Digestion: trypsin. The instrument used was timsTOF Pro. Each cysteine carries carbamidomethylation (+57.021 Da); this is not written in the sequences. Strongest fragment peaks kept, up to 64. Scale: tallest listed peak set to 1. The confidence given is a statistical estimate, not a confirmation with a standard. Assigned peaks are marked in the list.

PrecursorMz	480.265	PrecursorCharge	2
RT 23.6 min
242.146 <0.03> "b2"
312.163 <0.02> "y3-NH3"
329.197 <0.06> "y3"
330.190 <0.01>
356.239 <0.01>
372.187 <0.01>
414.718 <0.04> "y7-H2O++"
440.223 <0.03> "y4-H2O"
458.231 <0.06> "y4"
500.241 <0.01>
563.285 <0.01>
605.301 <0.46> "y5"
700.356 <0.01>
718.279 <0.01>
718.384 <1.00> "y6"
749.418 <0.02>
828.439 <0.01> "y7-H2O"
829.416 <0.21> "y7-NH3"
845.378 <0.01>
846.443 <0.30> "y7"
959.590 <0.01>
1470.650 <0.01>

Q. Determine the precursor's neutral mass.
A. (m/z − 1.00728) × 2 = 958.515 Da.

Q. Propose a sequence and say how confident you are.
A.
1) IQIFEGPR (near certain)